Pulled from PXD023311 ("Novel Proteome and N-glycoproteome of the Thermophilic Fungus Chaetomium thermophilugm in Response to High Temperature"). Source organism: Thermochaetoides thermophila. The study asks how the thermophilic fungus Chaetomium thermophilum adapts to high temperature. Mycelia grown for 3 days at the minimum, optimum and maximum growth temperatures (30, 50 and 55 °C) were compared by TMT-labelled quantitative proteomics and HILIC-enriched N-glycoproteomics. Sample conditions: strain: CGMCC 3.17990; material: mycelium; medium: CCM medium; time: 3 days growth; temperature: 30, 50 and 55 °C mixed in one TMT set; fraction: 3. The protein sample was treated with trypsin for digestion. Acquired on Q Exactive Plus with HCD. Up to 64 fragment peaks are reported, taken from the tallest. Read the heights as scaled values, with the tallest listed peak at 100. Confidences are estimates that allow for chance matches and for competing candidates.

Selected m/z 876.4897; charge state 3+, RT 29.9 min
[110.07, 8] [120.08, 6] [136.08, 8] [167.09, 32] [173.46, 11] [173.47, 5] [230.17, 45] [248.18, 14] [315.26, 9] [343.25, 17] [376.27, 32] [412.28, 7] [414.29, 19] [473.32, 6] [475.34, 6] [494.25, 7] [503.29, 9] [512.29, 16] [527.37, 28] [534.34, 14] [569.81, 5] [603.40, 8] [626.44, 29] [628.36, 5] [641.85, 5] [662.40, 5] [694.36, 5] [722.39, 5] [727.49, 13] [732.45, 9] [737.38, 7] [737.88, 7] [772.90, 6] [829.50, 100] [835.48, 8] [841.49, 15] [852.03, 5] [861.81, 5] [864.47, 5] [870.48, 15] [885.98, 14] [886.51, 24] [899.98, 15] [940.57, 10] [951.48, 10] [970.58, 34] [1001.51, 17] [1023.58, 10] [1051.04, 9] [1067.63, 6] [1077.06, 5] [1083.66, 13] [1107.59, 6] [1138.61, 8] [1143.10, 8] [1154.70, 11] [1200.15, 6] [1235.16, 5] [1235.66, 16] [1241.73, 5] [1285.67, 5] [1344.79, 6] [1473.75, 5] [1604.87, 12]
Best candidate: (tmt)-LALVTGGEIASTFDH(cam)PEQVK(tmt)
Estimated confidence: strong
Molecular formula: C112[13C]8H193N27[15N]2O36; Share of listed intensity explained: 68%; Cleavages seen: 17 of 19; Protein match: T-complex protein 1 subunit beta (CTHT_0000220, G0RXS5); Protein positions: 320-339; Species: Chaetomium thermophilum
Marked peaks: imm H = 110.07, imm F = 120.08, whole tag = 230.17, a(1) = 315.26, b(1) = 343.25, y(1) = 376.27, b(2) = 414.29, y(2) = 475.34, y(6)-18^2 = 503.29, y(6)^2 = 512.29, b(3) = 527.37, y(7)^2 = 569.81, y(3) = 603.40, b(4) = 626.44, b(5) = 727.49, y(4) = 732.45, y(10)^2 = 737.38, y(10)^2 13C = 737.88, y(11)^2 = 772.90, y(5) = 829.50, precursor-18^3 = 870.48, b(15)^2 = 899.98, b(8) = 970.58, y(16)^2 = 1001.51, y(6) = 1023.58, y(17)^2 = 1051.04, b(18)^2 = 1077.06, b(9) = 1083.66, y(18)^2 = 1107.59, y(7) = 1138.61, y(19)^2 = 1143.10, b(10) = 1154.70, b(11) = 1241.73, y(8) = 1285.67, y(10) = 1473.75, b(14) = 1604.87